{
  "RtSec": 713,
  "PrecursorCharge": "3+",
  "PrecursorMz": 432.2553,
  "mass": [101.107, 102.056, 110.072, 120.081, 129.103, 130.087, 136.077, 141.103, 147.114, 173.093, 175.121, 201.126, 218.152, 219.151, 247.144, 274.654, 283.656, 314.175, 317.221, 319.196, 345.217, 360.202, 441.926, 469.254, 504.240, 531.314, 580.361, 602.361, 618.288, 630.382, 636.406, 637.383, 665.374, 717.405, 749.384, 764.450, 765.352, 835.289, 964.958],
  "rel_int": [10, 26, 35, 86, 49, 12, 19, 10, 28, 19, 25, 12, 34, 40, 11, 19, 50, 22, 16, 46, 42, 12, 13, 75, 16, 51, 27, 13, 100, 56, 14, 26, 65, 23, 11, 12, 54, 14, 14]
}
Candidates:
  TGRPGPVVVDVAK | very high
Modifications: none
Monoisotopic mass: 1293.7405 Da
Error: +2.8 ppm
Intensity explained: 45%
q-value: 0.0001
Taxon: Acididesulfobacillus acetoxydans
Observed mass: 1293.744 Da
Identified fragments: {"K immonium": 101.107, "y1-H2O": 129.103, "y1-NH3": 130.087, "y1": 147.114, "y2-NH3": 201.126, "y2": 218.152, "b6-H2O++": 274.654, "b6++": 283.656, "int. VVD": 314.175, "y3": 317.221, "b5": 469.254, "y5": 531.314, "y6": 630.382, "a7": 637.383, "b7": 665.374, "b8": 764.450}

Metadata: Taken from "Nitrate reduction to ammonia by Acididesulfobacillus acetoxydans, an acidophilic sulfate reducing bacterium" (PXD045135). The sample comes from Acididesulfobacillus acetoxydans. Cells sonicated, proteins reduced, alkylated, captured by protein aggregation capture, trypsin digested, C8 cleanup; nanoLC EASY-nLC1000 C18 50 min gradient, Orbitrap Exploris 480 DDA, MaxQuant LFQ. Recorded for this sample: strain: DSM 29876; material: cells; medium: anoxic basal medium with glycerol and yeast extract; time: mid-exponential phase; treatment: nitrate as electron acceptor (20 mM nitrate). Digest: trypsin. Peptides were fragmented with HCD and the spectra were recorded on Orbitrap Exploris 480.